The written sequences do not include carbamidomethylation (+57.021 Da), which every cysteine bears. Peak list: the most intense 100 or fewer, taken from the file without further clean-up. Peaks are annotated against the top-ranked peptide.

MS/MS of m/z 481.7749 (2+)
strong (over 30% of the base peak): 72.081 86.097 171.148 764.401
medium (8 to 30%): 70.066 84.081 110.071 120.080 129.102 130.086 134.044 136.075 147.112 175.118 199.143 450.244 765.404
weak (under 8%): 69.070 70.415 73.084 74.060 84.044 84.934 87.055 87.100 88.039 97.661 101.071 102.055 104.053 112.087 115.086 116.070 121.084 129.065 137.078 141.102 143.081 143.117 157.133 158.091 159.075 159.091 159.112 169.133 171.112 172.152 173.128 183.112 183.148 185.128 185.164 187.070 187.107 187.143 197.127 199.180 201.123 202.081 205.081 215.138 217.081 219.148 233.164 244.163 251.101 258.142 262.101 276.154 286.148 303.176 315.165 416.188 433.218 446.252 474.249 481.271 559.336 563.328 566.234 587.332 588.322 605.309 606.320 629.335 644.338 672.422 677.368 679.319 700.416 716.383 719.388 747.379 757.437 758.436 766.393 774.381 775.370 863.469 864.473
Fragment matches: 175.118 [y1]; 303.176 [y2]; 450.244 [y3]; 563.328 [y4]; 677.368 [y5]; 764.401 [y6]; 863.469 [y7]; 199.143 [b2]; 158.091 [y1-NH3]; 286.148 [y2-NH3]; 433.218 [y3-NH3]; 747.379 [y6-NH3]; 171.148 [a2]; 159.112 [int. VS-CO]; 187.107 [int. VS]; 202.081 [int. SN]; 315.165 [int. SNL]; 72.081 [imm(V)]; 84.044 [imm(Q-NH3)]; 86.097 [imm(L/I)]; 87.055 [imm(N)]; 101.071 [imm(Q)]; 112.087 [imm(R-NH3)]; 120.080 [imm(F)]; 73.084 [imm(V) iso1]; 87.100 [imm(L/I) iso1]; 121.084 [imm(F) iso1]; 172.152 [a2 iso1]; 765.404 [y6 iso1]; 864.473 [y7 iso1]
Hits:
1) VVSNLFQR, confident, 99%
Molecular formula: C43H71N13O12
Error: +0.8 ppm
Cleavages seen: 7 of 7
Stretches of unproven order: none

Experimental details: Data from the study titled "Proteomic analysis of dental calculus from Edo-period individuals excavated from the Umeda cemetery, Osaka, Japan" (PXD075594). Sample conditions: organism: Homo sapiens; material: dental calculus (archaeological). The proteins underwent trypsin digestion. Acquisition details: instrument Q Exactive Plus, fragmentation HCD.